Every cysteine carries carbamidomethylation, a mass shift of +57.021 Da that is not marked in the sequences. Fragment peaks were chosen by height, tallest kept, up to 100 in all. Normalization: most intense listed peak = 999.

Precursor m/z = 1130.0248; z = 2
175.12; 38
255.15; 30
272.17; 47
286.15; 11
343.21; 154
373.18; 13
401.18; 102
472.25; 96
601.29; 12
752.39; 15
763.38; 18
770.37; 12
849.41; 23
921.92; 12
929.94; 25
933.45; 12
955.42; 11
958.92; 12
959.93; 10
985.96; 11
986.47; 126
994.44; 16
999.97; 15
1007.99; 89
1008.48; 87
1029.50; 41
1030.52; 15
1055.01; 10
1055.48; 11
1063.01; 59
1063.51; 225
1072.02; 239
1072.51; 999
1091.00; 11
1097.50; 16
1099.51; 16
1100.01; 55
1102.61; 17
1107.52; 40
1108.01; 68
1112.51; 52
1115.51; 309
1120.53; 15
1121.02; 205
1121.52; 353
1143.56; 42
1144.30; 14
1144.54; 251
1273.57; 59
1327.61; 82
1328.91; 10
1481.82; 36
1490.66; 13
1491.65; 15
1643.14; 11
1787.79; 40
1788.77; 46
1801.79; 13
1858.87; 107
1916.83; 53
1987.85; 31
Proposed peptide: DQ[Deamidated]RPLGTYPDEHFTEEAPR
Match confidence: 0.99
PTMs: deamidation on Q2 | Elemental formula: C98H143N27O35 | Share of listed intensity explained: 78% | Bond coverage: 14 of 18 | Neutral mass: 2258.035 Da
What each peak is: 175.12 [y1]; 255.15 [y2-NH3]; 272.17 [y2]; 286.15 [internal Q[Deamidated]R]; 343.21 [y3]; 373.18 [a3]; 401.18 [b3]; 472.25 [y4]; 601.29 [y5]; 849.41 [y7]; 929.94 [y16++]; 958.92 [b16++]; 986.47 [y8]; 994.44 [b17++]; 1007.99 [y17++]; 1029.50 [b9]; 1063.51 [y18-H2O++]; 1072.51 [y18++]; 1097.50 [y9-H2O]; 1115.51 [y9]; 1121.02 [prec-H2O++]; 1121.52 [prec-NH3++]; 1144.54 [b10]; 1273.57 [b11]; 1327.61 [y11]; 1490.66 [y12]; 1787.79 [b15]; 1858.87 [y16]; 1916.83 [b16]; 1987.85 [b17]

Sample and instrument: Species sampled: Homo sapiens. Fragmentation | HCD.